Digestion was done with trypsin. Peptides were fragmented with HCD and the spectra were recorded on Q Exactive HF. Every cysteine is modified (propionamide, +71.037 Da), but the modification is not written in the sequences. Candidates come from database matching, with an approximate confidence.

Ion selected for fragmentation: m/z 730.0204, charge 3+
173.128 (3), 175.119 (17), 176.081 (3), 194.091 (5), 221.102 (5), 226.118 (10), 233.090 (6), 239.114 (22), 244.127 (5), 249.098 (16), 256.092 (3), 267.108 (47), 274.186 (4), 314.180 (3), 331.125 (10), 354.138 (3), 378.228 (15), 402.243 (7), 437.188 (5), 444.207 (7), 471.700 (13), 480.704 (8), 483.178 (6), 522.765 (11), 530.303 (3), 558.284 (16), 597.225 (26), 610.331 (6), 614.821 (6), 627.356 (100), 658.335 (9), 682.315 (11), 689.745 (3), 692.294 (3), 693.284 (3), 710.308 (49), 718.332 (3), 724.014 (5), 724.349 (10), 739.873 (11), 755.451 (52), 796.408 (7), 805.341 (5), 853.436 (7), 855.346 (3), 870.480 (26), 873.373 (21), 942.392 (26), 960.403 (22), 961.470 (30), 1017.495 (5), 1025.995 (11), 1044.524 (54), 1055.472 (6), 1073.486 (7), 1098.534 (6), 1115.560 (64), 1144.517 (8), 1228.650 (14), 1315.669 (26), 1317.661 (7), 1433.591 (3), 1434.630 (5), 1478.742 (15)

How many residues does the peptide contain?
18 residues long.

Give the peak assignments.
175.12 -> y1; 274.19 -> y2; 402.24 -> y3; 530.30 -> y4; 627.36 -> y5; 314.18 -> y5++; 755.45 -> y6; 378.23 -> y6++; 870.48 -> y7; 1044.52 -> y8; 522.77 -> y8++; 1115.56 -> y9; 558.28 -> y9++; 1228.65 -> y10; 614.82 -> y10++; 1315.67 -> y11; 658.34 -> y11++; 1478.74 -> y12; 739.87 -> y12++; 796.41 -> y13++; 853.44 -> y14++; 961.47 -> y16++; 1026.00 -> y17++; 267.11 -> b2; 354.14 -> b3; 483.18 -> b4; 597.23 -> b5; 710.31 -> b6; 873.37 -> b7; 437.19 -> b7++; 960.40 -> b8; 480.70 -> b8++; 1073.49 -> b9; 1144.52 -> b10; 1433.59 -> b12; 610.33 -> y5-NH3; 1098.53 -> y9-NH3; 249.10 -> b2-H2O; 233.09 -> b4-H2O++; 692.29 -> b6-H2O; 693.28 -> b6-NH3; 942.39 -> b8-H2O; 471.70 -> b8-H2O++; 1055.47 -> b9-H2O; 239.11 -> a2; 682.32 -> a6; 724.01 -> parent-H2O+++; 724.35 -> parent-NH3+++; 226.12 -> internal PQ; 244.13 -> internal DK; 331.13 -> internal SEN; 444.21 -> internal SENL

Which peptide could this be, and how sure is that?
- HESENLYSIACDKPQQVR - high

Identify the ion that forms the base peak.
The annotation at m/z 627.356 is y5, which stands for the last 5 residues (PQQVR), charge 1+.

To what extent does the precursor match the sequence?
Calc. m/z 730.0199, error +0.7 ppm.